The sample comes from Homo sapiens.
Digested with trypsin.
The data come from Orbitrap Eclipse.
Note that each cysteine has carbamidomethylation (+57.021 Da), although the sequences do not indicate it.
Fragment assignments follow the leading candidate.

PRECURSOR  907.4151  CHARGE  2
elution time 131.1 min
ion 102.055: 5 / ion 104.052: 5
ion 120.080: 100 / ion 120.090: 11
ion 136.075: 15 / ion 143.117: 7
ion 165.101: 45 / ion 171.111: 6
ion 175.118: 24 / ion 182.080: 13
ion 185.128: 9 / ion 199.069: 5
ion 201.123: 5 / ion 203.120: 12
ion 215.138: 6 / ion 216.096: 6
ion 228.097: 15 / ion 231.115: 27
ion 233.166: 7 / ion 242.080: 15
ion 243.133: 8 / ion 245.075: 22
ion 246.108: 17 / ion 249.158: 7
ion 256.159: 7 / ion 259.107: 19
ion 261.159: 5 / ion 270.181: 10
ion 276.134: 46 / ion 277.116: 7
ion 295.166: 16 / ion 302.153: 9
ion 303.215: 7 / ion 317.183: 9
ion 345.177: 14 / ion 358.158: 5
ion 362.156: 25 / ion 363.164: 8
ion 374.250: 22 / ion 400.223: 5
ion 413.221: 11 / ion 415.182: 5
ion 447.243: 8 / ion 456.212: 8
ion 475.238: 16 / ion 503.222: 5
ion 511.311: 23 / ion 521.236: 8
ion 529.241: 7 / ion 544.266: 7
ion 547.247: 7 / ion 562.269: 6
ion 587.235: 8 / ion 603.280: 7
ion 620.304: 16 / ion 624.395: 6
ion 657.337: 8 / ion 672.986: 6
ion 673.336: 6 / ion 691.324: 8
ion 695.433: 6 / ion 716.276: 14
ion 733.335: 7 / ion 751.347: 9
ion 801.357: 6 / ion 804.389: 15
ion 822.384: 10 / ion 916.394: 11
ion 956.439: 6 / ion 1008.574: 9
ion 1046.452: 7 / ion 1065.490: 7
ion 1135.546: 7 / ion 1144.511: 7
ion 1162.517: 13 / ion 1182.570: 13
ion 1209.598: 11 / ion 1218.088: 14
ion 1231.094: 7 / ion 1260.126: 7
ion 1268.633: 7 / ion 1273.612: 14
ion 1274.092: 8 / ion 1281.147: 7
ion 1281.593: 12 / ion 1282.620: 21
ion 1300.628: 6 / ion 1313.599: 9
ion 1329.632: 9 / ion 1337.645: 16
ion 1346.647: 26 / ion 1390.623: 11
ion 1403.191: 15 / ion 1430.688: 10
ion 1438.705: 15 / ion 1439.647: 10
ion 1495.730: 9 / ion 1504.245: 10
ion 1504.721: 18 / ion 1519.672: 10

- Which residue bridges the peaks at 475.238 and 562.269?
  The spacing of 87.031 matches serine (S), whose residue mass is 87.032.

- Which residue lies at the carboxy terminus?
  Tyrosine, i.e. Y.

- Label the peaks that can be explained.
  b2 (231.115); b3 (362.156); y2 (295.166); b4 (475.238); Imm-Y (136.075); b7 (804.389); y1 (182.080); b11 (1162.517); a2 (203.120); b13 (1390.623); b14 (1519.672); y6-H2O (691.324); b6-H2O (657.337); a4 (447.243); b5-H2O (544.266); b11-H2O (1144.511); b5 (562.269); Imm-M (104.052); Imm-E (102.055)

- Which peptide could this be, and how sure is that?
  * MVMISLEGEDGLDEIY: 99%

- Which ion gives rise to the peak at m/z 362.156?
  The ion at m/z 362.156 is b3, corresponding to the first 3 residues (MVM), charge 1+.

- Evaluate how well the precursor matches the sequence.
  Compared with the calculated m/z (907.4154), the error amounts to -0.3 ppm.

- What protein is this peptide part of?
  X-ray repair cross-complementing protein 5 (XRCC5, P13010), residues 210 to 225.

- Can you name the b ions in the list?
  b2, b3, b4, b5, b7, b11, b13 and b14.